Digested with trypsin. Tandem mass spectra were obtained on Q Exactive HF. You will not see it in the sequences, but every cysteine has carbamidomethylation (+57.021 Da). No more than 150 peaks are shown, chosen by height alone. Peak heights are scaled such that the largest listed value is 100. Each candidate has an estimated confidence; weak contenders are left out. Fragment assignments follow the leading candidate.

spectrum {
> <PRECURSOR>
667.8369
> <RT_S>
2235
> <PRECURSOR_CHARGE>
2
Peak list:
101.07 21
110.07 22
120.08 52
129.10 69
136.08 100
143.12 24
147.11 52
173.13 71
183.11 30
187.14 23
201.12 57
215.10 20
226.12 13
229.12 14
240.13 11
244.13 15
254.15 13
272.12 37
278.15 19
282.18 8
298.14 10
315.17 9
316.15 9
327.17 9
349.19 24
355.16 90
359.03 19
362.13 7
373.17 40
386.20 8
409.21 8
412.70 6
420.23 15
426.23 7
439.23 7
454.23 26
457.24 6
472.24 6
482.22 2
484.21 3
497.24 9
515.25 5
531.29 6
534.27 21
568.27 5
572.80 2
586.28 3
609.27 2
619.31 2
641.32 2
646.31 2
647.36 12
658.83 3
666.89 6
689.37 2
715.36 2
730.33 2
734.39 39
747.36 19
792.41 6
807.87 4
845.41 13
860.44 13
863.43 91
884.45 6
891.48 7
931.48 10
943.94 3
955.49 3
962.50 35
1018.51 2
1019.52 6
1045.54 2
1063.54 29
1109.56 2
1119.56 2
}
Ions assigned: y1 +K = 147.11, y2 +M = 278.15, y3 +A = 349.19, y4 +A = 420.23, y5 +N = 534.27, y6 +I = 647.36, y7 +S = 734.39, y8 +E = 863.43, y9 +V = 962.50, y10 +T = 1063.54, b3 +GDV = 272.12, b4 +T = 373.17, b5 +V = 472.24, y1-H2O = 129.10, y8-H2O = 845.41, y10-H2O = 1045.54, y11-H2O++ = 572.80, b4-H2O = 355.16, b5-H2O = 454.23, a3 = 244.13, precursor-H2O++ = 658.83, internal VT-CO = 173.13, internal VT-H2O = 183.11, internal VT = 201.12, internal DV = 215.10, internal VE = 229.12, internal DVT-H2O = 298.14, internal SIN = 315.17, internal DVT = 316.15, internal SINA = 386.20
Rank 1: GDVTVESINAAMK (secure, 99%)
Chemical formula: C55H95N15O21S
Cleavages seen: 10 of 12
Precursor neutral mass: 1333.659 Da
Residues the ladder does not order: G1-V3